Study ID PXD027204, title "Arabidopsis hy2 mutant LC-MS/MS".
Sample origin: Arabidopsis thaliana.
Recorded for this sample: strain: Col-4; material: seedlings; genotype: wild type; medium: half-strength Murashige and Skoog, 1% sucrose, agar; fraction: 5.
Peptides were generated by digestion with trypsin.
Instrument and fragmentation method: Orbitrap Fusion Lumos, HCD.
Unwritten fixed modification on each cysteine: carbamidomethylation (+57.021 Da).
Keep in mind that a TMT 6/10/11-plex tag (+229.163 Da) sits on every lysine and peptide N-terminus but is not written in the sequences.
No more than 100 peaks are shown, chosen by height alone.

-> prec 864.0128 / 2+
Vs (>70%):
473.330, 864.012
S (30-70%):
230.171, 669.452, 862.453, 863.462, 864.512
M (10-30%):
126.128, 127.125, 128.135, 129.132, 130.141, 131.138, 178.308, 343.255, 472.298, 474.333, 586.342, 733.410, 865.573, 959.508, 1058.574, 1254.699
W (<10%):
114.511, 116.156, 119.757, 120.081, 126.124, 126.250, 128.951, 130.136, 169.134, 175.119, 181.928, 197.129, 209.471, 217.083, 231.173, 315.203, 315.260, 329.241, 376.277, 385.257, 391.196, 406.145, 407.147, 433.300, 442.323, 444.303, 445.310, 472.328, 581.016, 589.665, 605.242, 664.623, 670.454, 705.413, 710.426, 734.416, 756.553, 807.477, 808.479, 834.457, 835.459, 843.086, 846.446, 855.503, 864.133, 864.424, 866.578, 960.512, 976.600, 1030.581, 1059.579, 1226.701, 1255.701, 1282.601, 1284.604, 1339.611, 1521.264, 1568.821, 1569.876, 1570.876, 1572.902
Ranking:
1. IENFEPVPVPK [almost certain, 99%]
Monoisotopic mass: 1726.0071 Da | Error: +2.3 ppm | Matched intensity: 71%
Fragment assignments: F immonium = 120.081; reporter = 126.124; reporter = 126.128; reporter = 127.125; reporter = 128.135; reporter = 129.132; reporter = 130.136; reporter = 130.141; reporter = 131.138; internal-PV-CO = 169.134; internal-PV = 197.129; whole tag = 230.171; whole tag M+1 = 231.173; a1+ = 315.260; b1+ = 343.255; y1+ = 376.277; a2+ = 444.303; a2+ M+1 = 445.310; b2+ = 472.298; y2+ = 473.330; y2+ M+1 = 474.333; b3+ = 586.342; y4+ = 669.452; y4+ M+1 = 670.454; a4+ = 705.413; b4+ = 733.410; b4+ M+1 = 734.416; p-NH3++ = 855.503; p++ = 864.012; p++ M+1 = 864.512; b6+ = 959.508; b6+ M+1 = 960.512; y7-H2O+ = 976.600; a7+ = 1030.581; b7+ = 1058.574; b7+ M+1 = 1059.579; a9+ = 1226.701; b9+ = 1254.699; b9+ M+1 = 1255.701